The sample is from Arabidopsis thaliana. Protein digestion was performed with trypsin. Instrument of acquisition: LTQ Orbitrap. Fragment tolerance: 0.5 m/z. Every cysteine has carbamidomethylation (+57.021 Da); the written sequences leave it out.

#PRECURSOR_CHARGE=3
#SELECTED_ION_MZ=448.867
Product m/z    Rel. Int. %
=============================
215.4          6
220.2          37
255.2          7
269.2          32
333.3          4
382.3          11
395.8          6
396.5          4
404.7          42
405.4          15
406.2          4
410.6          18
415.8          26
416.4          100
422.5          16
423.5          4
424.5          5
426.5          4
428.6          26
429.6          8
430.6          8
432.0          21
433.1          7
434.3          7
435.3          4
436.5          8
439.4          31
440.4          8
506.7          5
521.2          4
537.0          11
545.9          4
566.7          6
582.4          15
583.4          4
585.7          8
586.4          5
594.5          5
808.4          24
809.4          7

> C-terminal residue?
Arginine (R)

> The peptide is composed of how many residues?
Peptide length = 10 residues.

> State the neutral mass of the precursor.
Neutral mass: 1343.579 Da; formula: (m/z − 1.00728) × 3.

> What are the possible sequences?
RGRS(ph)PEFMER
P(correct): 0.99

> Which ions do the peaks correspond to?
precursor-H3PO4+++ (416.4), y6++ (404.7), b4-H3PO4++ (220.2), y7-H3PO4++ or b4-H3PO4 (439.4), y6 (808.4), y4 (582.4), b9-H3PO4++ or b4 (537.0), b6++ (382.3), y6 iso1 (809.4), b6-H3PO4++ (333.3), y9-H3PO4++ (545.9), y4 iso1 (583.4), b8++ (521.2)

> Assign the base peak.
The peak at m/z 416.4 is the ion precursor-H3PO4+++, which here means the whole peptide after loss of phosphoric acid.

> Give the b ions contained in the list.
b6 and b8.